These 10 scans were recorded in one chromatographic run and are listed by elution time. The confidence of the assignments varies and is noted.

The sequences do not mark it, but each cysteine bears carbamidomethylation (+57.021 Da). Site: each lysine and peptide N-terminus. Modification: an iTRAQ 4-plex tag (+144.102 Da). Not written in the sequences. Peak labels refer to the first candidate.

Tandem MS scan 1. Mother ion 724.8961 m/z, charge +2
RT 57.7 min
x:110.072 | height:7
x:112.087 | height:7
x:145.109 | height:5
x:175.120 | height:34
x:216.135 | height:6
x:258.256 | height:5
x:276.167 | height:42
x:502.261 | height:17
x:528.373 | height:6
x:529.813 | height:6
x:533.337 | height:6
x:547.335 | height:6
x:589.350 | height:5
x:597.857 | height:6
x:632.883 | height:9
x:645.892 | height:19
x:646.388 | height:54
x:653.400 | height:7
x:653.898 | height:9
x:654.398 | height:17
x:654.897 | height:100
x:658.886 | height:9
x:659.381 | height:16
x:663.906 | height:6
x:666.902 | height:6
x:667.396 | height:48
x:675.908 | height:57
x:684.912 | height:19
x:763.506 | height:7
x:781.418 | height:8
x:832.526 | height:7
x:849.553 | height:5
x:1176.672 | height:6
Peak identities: none made
Candidates, best first: none found

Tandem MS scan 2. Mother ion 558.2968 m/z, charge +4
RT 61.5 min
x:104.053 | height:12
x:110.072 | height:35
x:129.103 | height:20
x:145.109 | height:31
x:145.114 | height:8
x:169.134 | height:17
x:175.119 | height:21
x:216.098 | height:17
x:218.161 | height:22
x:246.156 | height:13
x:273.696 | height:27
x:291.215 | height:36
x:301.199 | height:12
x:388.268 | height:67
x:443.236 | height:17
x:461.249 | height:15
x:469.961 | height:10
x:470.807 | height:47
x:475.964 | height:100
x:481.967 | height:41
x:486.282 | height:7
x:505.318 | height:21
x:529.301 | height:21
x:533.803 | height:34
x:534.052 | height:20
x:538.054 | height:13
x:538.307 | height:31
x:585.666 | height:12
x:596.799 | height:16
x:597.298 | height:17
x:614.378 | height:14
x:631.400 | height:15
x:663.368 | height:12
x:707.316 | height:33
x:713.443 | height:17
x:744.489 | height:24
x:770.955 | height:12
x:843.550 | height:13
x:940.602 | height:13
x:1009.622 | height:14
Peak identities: none made
Candidates, best first: no peptide assigned

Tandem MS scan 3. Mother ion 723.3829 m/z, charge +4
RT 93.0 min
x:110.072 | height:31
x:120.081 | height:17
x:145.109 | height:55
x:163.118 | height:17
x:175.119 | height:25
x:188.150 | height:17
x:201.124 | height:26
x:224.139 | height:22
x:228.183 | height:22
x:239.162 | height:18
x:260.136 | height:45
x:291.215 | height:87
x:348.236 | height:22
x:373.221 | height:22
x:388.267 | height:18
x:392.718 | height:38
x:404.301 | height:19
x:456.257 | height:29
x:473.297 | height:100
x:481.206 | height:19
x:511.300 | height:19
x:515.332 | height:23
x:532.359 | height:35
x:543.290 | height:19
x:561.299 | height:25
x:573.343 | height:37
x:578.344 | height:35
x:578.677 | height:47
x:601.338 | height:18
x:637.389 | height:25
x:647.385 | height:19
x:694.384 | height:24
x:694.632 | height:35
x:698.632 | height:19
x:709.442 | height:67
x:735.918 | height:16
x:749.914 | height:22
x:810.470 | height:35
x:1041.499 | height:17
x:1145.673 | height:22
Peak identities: none made
Candidates, best first: none found

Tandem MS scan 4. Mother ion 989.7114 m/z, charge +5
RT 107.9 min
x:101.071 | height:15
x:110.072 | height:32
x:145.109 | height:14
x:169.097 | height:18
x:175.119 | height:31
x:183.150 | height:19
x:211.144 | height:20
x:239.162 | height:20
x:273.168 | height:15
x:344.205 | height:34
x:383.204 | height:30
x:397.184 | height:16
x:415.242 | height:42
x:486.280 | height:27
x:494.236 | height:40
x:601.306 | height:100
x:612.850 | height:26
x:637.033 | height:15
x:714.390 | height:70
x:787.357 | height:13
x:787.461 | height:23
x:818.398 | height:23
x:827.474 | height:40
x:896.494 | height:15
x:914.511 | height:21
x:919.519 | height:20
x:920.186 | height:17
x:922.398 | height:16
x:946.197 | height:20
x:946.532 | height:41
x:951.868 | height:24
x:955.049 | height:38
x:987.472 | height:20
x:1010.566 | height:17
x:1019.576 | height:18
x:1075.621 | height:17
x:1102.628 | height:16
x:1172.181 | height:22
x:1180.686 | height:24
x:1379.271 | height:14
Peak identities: none made
Candidates, best first: none found

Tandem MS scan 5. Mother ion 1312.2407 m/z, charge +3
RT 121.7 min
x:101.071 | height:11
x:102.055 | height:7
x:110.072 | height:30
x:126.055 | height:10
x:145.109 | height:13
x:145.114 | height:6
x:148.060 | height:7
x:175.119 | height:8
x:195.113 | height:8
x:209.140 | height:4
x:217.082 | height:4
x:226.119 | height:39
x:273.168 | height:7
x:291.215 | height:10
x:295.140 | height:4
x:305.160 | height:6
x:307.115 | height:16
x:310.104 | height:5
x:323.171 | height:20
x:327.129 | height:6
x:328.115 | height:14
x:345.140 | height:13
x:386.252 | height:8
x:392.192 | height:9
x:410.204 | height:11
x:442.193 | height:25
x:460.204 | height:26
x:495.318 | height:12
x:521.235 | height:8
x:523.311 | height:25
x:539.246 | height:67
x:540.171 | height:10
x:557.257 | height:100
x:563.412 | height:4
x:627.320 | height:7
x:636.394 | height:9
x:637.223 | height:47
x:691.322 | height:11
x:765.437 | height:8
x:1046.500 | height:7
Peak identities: none made
Candidates, best first: unassigned

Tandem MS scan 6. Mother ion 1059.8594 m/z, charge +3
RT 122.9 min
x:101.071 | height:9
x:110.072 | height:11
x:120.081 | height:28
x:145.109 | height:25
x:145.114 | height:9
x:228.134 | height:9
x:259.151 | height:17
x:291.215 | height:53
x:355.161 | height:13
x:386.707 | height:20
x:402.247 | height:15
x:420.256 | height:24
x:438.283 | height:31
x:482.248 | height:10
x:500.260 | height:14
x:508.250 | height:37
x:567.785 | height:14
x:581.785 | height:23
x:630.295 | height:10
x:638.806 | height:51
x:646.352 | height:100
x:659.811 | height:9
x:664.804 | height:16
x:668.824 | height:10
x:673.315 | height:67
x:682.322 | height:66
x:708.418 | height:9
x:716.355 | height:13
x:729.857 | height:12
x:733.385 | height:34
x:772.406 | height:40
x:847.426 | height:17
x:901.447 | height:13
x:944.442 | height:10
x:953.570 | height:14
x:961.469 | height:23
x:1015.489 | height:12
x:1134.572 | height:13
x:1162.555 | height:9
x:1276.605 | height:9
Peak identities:
291.215	y1 +K
420.256	y2 +E
402.247	y2-H2O
101.071	Q immonium
110.072	H immonium
120.081	F immonium
145.109	tag ion
Candidates, best first:
  CSECGRAFSQSASLIQHERIHTGEK selected as M+1 [20%]
  DLEGNVS(ph)FLAQTGSFSVPLKCST(ph)K [5%]

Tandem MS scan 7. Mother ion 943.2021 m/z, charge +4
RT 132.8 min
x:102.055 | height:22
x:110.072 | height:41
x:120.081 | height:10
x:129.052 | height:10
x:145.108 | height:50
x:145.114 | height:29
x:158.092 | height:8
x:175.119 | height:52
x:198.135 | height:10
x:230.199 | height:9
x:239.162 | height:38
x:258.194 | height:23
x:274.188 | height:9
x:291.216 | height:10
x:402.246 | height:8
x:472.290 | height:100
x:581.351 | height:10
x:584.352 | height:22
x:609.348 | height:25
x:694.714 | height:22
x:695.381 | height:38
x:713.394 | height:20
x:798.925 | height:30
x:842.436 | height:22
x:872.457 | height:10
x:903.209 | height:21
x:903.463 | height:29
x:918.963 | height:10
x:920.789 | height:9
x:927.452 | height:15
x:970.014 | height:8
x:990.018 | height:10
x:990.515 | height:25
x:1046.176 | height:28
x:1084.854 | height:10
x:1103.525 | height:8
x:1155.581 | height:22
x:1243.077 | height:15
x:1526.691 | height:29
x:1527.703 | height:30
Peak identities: none made
Candidates, best first: none found

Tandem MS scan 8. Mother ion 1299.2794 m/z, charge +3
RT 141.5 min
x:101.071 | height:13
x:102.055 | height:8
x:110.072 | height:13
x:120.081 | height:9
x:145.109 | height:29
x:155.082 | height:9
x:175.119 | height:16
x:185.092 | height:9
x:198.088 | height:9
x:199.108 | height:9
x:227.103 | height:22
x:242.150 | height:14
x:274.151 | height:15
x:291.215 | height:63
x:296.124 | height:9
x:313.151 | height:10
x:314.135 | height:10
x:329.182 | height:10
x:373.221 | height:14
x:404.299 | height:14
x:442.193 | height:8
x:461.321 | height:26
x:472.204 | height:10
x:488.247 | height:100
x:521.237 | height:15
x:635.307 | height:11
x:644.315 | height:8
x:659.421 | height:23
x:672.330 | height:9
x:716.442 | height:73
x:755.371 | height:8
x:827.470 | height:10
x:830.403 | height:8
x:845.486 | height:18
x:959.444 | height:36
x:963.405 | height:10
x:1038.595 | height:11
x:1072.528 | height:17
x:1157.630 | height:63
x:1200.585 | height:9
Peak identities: none made
Candidates, best first: no confident match

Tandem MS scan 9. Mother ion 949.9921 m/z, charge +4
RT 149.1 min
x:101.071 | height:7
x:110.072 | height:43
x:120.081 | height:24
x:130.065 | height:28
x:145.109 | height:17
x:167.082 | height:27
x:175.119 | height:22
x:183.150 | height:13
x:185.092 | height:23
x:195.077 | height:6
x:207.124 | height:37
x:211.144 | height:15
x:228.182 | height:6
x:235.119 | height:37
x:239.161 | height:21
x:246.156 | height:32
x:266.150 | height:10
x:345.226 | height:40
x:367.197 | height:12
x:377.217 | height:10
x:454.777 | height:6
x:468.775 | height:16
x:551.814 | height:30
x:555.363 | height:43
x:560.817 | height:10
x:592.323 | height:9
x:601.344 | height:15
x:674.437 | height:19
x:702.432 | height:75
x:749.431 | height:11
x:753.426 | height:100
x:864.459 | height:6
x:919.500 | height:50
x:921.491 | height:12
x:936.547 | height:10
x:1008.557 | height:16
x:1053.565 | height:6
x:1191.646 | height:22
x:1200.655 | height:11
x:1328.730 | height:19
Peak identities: none made
Candidates, best first: unidentified

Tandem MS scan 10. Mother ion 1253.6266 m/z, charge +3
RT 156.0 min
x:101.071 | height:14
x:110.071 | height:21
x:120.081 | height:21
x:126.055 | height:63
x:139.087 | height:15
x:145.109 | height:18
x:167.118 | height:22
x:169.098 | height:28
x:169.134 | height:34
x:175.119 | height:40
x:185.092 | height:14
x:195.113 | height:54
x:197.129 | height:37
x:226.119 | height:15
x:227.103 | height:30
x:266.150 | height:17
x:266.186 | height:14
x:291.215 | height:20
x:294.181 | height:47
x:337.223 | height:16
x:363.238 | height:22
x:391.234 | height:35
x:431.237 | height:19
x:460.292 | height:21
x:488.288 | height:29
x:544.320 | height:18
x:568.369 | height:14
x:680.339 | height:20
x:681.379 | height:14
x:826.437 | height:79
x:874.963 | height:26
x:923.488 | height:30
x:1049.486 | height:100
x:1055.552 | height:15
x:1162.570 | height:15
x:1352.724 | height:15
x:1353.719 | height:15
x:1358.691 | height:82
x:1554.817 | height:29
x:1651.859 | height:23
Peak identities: none made
Candidates, best first: no peptide assigned

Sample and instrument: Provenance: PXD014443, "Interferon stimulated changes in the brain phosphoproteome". Taxonomy: Mus musculus. Sample details: material: primary astrocytes; extract: singly phosphorylated peptides; fraction: 2. Digestion enzyme: trypsin. Instrument | Q Exactive.